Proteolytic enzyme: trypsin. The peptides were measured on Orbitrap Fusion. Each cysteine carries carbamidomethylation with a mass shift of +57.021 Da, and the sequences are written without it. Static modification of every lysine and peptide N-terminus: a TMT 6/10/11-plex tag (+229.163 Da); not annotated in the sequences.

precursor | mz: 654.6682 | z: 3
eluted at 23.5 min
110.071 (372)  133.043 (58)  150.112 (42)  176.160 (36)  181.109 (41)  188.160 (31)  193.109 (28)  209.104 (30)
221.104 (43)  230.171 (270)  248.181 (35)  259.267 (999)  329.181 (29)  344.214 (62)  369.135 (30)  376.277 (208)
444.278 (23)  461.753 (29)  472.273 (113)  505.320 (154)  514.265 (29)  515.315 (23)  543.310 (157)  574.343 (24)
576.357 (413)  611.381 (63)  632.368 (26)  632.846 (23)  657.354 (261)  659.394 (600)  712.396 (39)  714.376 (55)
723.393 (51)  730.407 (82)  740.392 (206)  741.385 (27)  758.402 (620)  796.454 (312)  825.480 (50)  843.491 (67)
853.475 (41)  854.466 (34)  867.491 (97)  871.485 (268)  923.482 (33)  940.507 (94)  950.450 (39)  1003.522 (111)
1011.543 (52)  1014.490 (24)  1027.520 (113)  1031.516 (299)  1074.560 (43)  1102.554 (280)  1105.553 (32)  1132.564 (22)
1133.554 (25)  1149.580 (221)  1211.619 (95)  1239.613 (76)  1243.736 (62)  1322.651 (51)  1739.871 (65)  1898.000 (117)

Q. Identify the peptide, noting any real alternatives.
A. NQANTICAHM(+15.99)AEK (firm)

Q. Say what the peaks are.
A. b5+ (758.40) | y4-CH4SO+ (659.39) | y3+ (576.36) | H immonium (110.07) | y5-CH4SO+ (796.45) | b7+ (1031.52) | b8+ (1102.55) | tag ion (230.17) | b6+ (871.49) | b4+ (657.35) | y1+ (376.28) | b5-H2O+ (740.39) | b3+ (543.31) | y2+ (505.32) | b2+ (472.27) | y7-CH4SO+ (1027.52) | a7+ (1003.52) | y6-CH4SO+ (867.49) | a9+ (1211.62) | a5+ (730.41) | b9+ (1239.61) | a6+ (843.49) | b1+ (344.21) | C(cam) immonium (133.04) | b10-CH4SO+ (1322.65) | y4+ (723.39) | a8+ (1074.56) | b6-H2O+ (853.48) | int. AH-CO (181.11) | b6-NH3+ (854.47) | int. CAH (369.14) | int. AH (209.10) | int. NTI (329.18) | b7-NH3+ (1014.49) | a2+ (444.28) | a3+ (515.32)

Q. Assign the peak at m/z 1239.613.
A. You are looking at b9+ at m/z 1239.613, which corresponds to the first 9 residues (NQANTICAH), charge 1+.